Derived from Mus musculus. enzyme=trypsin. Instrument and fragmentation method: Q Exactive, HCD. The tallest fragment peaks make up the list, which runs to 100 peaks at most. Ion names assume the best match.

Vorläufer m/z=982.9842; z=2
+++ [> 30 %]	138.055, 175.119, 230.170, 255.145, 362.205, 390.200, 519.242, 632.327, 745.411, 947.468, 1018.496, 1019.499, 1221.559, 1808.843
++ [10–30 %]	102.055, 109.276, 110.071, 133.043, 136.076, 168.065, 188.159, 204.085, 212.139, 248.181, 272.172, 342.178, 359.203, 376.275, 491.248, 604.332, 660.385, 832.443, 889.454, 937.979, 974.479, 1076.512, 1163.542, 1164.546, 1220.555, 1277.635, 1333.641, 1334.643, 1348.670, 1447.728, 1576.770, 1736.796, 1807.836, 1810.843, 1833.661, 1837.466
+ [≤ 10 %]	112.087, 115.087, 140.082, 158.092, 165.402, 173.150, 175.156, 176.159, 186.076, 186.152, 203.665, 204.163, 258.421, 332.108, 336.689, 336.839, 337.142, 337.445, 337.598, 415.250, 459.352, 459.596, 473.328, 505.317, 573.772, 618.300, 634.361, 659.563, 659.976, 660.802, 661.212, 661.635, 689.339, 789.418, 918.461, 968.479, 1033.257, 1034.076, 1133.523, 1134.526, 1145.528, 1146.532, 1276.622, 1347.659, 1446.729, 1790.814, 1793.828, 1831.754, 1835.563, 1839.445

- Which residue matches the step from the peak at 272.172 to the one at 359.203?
  That is a gap of 87.031, so it matches serine (S) (residue mass 87.032).

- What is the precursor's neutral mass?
  1963.954 Da, from (m/z − 1.00728) × 2.

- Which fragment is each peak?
  230.17 tag ion, 519.24 b2, 255.15 y2-NH3, 632.33 b3, 390.20 b1, 1019.50 y9 isotope, 1018.50 y9, 745.41 b4, 362.21 a1, 1221.56 y11 isotope, 947.47 b6, 175.12 y1, 491.25 a2, 272.17 y2, 1220.56 y11, 889.45 y8, 1164.55 b8 isotope, 102.06 imm E, 832.44 b5, 1076.51 b7, 1163.54 b8, 1333.64 y12, 1277.64 b9 isotope, 604.33 a3, 342.18 y3-NH3, 133.04 imm C(cam), 359.20 y3, 618.30 y5, 158.09 y1-NH3, 689.34 y6, 112.09 imm R-NH3, 1146.53 b8-H2O isotope, 1446.73 b11, 1347.66 b10, 1276.62 b9, 1134.53 y10 isotope, 1145.53 b8-H2O, 1133.52 y10, 332.11 SDE internal

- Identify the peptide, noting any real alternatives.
  [+229.1629]-C[+57.0215]ELLSDESLAVC[+57.0215]SPR (very strong)

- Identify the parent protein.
  Acylamino-acid-releasing enzyme (Apeh, Q8R146), residues 292 to 306.

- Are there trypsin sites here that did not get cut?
  None were missed.

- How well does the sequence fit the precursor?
  Calculation gives m/z 982.9846, hence an error of -0.4 ppm.